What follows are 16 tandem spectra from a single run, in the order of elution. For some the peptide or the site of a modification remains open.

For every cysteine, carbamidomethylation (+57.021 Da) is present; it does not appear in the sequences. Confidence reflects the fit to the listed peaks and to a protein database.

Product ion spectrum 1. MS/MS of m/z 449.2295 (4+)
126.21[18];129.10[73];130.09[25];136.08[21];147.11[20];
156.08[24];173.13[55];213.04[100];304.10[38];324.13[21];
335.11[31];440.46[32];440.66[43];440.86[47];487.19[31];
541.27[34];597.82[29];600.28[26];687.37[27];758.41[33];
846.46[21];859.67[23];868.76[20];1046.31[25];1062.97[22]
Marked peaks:
129.10 → y1-H2O
541.27 → y10 2+
758.41 → y7
487.19 → b4
597.82 → y11 2+
687.37 → y6
600.28 → b5
130.09 → y1-NH3
324.13 → internal-ADH
147.11 → y1
Call: TPCQLLADHANSPNKK (confidence 0.90)

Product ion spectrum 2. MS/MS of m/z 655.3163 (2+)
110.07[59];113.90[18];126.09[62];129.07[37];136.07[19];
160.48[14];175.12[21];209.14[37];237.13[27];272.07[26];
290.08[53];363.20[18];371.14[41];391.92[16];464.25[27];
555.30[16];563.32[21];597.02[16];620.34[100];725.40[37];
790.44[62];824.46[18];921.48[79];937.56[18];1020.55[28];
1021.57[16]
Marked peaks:
620.34 → y6
921.48 → y8
790.44 → y7
126.09 → imm(K(ac)-NH3)
290.08 → b2
371.14 → b3-H2O
1020.55 → y9
464.25 → y4
272.07 → b2-H2O
563.32 → y5
175.12 → y1
363.20 → y3
Call: ECVMK(+42.01)GVTSTR (confidence 0.99)

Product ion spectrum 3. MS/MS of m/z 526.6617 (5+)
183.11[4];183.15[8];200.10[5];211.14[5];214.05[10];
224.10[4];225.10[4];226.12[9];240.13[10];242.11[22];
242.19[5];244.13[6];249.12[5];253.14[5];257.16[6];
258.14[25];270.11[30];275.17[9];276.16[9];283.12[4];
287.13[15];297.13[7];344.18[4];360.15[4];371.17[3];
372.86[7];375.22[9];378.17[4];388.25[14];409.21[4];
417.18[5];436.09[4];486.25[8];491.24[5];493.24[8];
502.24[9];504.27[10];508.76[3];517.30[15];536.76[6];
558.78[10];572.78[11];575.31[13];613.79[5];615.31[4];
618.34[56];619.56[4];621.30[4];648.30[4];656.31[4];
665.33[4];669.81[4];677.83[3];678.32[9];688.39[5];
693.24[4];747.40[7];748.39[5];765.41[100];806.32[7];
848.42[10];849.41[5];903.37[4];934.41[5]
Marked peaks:
258.14 → y2-H2O
575.31 → y5
572.78 → b9 2+
504.27 → y4
848.42 → y7
276.16 → y2
375.22 → y3
493.24 → y8 2+
486.25 → y4-H2O
806.32 → b6
536.76 → y9 2+
242.19 → b2
688.39 → y6
934.41 → b7
436.09 → internal-CCD
Call: LKECCDKPLLEK(+42.01)SHCIAEVEK isolated at M+1 (confidence 0.95)

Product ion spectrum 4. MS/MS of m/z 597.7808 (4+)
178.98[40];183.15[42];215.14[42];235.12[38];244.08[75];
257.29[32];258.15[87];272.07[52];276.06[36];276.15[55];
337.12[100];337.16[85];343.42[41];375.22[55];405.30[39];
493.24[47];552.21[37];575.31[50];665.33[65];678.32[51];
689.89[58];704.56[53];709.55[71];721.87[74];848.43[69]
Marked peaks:
258.15 → y2-H2O
721.87 → y12 2+
848.43 → y7
665.33 → y11 2+
375.22 → y3
276.15 → y2
272.07 → b2-H2O
575.31 → y5
493.24 → y8 2+
Call: ECCDK(+42.01)PLLEKSHCIAEVEK isolated at M+1 (confidence 0.90)

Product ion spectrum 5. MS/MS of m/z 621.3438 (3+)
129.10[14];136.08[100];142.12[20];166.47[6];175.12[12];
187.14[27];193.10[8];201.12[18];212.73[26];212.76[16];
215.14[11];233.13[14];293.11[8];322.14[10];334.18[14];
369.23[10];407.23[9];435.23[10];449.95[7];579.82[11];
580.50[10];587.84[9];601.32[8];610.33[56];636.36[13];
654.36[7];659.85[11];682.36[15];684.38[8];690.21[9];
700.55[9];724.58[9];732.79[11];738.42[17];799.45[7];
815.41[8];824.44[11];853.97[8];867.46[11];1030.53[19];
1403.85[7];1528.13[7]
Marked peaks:
136.08 → imm(Y)
610.33 → y6
187.14 → a2
1030.53 → y9
738.42 → y7
334.18 → internal-K(+42.01)Y
175.12 → y1
867.46 → y8
215.14 → b2
369.23 → y3
435.23 → b4
322.14 → internal-TGY
407.23 → a4
293.11 → internal-YE
Call: ITGYIIK(+42.01)YEKPGSPPR isolated at M+1 (confidence 0.90)

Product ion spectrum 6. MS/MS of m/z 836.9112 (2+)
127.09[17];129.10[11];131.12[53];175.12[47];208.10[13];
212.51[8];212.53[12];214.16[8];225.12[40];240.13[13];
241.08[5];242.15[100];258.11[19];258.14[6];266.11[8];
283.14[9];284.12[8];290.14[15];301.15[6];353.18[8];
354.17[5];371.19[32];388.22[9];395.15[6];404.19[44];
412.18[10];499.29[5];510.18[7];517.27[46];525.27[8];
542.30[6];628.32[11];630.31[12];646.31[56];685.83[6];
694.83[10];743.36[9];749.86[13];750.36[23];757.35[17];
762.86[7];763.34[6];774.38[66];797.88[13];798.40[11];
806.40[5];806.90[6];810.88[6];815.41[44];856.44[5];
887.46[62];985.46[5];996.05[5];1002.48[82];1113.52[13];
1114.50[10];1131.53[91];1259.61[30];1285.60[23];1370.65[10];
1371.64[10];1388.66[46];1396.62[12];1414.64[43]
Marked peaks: nothing assigned
Call: no confident match

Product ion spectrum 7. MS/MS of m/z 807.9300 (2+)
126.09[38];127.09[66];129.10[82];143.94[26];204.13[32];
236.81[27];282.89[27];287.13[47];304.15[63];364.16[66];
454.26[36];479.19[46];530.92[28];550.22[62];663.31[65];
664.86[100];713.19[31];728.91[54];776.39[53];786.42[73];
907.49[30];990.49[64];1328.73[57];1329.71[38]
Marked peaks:
664.86 → y12 2+
129.10 → y1-H2O
364.16 → y3
663.31 → y6
990.49 → y9
550.22 → y5
1328.73 → y12
776.39 → y7
479.19 → y4
126.09 → imm(K(ac)-NH3)
204.13 → y2
Call: DK(+42.01)PLKDVIIADCGK isolated at M+1 (confidence 0.85)

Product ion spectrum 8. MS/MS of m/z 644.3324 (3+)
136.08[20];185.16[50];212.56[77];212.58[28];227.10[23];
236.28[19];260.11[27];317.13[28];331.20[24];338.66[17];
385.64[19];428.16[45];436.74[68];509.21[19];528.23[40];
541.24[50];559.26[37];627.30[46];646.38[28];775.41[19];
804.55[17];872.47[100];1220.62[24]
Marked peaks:
872.47 → y8
436.74 → y8 2+
541.24 → b5-H2O
627.30 → internal-PETEAV
428.16 → b4-H2O
528.23 → internal-PETEA
559.26 → b5
317.13 → internal-GMQ
646.38 → y6
260.11 → internal-MQ
227.10 → internal-PE
775.41 → y7
Call: EGMQLISEK(+42.01)PETEAVVK isolated at M+1 (confidence 0.90)

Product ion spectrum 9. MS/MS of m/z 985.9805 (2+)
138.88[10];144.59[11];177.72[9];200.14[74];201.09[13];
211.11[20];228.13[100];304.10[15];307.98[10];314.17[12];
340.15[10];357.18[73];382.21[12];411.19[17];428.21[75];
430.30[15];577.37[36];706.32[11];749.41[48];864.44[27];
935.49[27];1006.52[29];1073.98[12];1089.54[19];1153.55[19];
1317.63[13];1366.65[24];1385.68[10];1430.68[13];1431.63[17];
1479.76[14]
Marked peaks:
228.13 → b2
428.21 → b4
200.14 → a2
357.18 → b3
749.41 → y6
577.37 → y4
1006.52 → y9
935.49 → y8
864.44 → y7
211.11 → b2-NH3
1153.55 → y10
411.19 → b4-NH3
430.30 → y3
201.09 → internal-EA
314.17 → internal-LEA
340.15 → b3-NH3
Call: NLEAINYM(+15.99)AADGDFK(+42.01)IK (confidence 0.95)

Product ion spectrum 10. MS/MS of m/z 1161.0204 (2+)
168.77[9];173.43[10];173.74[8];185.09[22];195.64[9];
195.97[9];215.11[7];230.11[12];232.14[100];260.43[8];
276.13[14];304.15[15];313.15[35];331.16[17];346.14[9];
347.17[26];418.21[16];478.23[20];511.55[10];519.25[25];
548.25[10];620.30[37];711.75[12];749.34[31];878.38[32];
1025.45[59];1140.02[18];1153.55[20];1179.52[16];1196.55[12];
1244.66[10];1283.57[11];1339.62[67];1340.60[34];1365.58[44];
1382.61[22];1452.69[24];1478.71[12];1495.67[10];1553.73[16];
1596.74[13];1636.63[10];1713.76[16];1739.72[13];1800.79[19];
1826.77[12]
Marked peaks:
232.14 → y2
1025.45 → y9
1365.58 → y12-NH3
620.30 → y6
313.15 → b3-H2O
878.38 → y8
749.34 → y7
347.17 → y3
519.25 → y5
185.09 → b2-H2O
1382.61 → y12
478.23 → b4
331.16 → b3
418.21 → y4
1179.52 → y10-NH3
276.13 → internal-QF
1596.74 → y14
1196.55 → y10
230.11 → internal-TQ
1826.77 → y16-NH3
1495.67 → y13
215.11 → y2-NH3
Call: TTQFSCTLGEK(+43.01)FEETTADGR (confidence 0.70)

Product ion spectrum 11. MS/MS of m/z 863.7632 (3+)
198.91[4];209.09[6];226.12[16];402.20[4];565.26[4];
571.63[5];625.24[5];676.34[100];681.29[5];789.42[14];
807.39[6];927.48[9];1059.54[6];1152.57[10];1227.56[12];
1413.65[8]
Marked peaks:
676.34 → y6
226.12 → b2-H2O
789.42 → y7
1227.56 → y11
1413.65 → y12
807.39 → b7
Call: DKGEYTLVVK(+42.01)WGDEHIPGSPYR isolated at M+1 (confidence 0.50) / DK(+42.01)GEYTLVVKWGDEHIPGSPYR isolated at M+1 (confidence 0.05)
The doubt is over which residue is modified.

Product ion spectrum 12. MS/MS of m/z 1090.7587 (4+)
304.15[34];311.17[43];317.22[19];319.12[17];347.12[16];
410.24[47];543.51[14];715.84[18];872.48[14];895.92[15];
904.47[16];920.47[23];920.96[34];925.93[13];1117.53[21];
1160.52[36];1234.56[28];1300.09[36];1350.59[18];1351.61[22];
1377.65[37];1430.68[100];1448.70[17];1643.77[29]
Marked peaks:
1430.68 → y15-H2O
1377.65 → y14
1160.52 → y23 2+
1643.77 → b14-NH3
317.22 → y3
1350.59 → b23-NH3 2+
715.84 → y15-H2O 2+
1448.70 → y15
347.12 → internal-CW
904.47 → y9
Call: LTKPIVCWCIGTCATMFSSEVQFGHAGACANQASETAVAK isolated at M+1 (confidence 0.45) / LTKPIVCWCIGTCATMFSSEVQ(+0.98)FGHAGACANQASETAVAK (confidence 0.05)
Deamidation and a 13C precursor both add about 1 Da.

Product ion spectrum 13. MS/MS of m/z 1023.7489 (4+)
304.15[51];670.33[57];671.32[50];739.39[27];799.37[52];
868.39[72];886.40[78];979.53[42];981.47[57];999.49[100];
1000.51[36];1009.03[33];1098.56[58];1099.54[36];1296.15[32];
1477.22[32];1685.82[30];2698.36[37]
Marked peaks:
999.49 → b9
886.40 → b8
868.39 → b8-H2O
1098.56 → b10
981.47 → b9-H2O
670.33 → b6
799.37 → b7
671.32 → b12 2+
Call: FAHTNVESLVNEYDDN(+0.98)GEGIILFRPSHLTNK(+42.01)FEDK (confidence 0.35) / FAHTNVESLVNEYDDNGEGIILFRPSHLTNK(+42.01)FEDK isolated at M+1 (confidence 0.20) / FAHTNVESLVNEYDDNGEGIILFRPSHLTN(+0.98)K(+42.01)FEDK (confidence 0.05)
Deamidation and a 13C precursor both add about 1 Da.

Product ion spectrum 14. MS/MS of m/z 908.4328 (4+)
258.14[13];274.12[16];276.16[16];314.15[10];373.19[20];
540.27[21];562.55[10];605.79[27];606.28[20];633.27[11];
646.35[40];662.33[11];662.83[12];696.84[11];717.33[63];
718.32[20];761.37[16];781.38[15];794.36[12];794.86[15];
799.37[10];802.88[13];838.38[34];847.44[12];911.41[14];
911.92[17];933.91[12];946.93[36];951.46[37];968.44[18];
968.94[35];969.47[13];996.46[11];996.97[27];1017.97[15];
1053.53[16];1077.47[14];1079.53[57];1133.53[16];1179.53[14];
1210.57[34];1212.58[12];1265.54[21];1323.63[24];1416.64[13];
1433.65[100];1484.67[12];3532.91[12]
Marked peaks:
1433.65 → y13
717.33 → y13 2+
1079.53 → b9
646.35 → y5
951.46 → b8
838.38 → b7
1210.57 → b10
605.79 → b10 2+
1323.63 → b11
1265.54 → y11
540.27 → b9 2+
373.19 → internal-LQM
968.44 → y17 2+
761.37 → y6
276.16 → y2
274.12 → internal-LC
1017.97 → y18 2+
794.86 → y14-NH3 2+ M+1
1077.47 → y9
802.88 → y14 2+
969.47 → y25 3+
1416.64 → y13-NH3
258.14 → y2-H2O
1484.67 → b26-NH3 2+
794.36 → y14-NH3 2+
662.83 → b11 2+ M+1
633.27 → y11 2+
662.33 → b11 2+
Call: DVMQNHLLQMLCLVAMEK(+43.01)PASTNSDDVRDEK (confidence 0.65)

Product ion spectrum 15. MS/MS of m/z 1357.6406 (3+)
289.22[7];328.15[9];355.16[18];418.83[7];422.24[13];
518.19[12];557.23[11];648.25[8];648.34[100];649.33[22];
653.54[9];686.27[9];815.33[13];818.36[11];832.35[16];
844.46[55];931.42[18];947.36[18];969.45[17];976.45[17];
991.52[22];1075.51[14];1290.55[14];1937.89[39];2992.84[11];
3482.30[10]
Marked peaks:
648.34 → y5
844.46 → y7
1937.89 → y17
991.52 → y8
931.42 → b8
355.16 → internal-PEQ
969.45 → y17 2+
832.35 → b7
815.33 → b7-NH3
422.24 → y3
518.19 → internal-LDCE
328.15 → internal-PTE
Call: NSLDCEIVSAK(+42.01)SSEMNVLIPTEGGDFNEFPVPEQFK isolated at M+1 (confidence 0.60)

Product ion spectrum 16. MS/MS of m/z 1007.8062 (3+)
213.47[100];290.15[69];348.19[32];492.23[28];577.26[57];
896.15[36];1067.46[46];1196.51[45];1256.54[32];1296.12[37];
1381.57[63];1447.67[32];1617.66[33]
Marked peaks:
290.15 → y2
577.26 → y5
1067.46 → y9
1196.51 → y10
348.19 → internal-ISF
Call: SESTFK(+42.01)NTEISFILGQEFDEVTADDR isolated at M+1 (confidence 0.60)

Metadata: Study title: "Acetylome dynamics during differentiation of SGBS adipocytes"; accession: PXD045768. Taxonomy: Homo sapiens. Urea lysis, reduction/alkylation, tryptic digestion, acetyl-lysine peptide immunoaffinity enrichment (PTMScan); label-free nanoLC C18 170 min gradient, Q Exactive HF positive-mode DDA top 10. Sample details: strain: SGBS; material: differentiating adipocytes (cells); treatment: adipogenic differentiation; extract: acetyl-lysine immunoaffinity enriched peptides. Digestion was done with trypsin. Spectra from Q Exactive HF.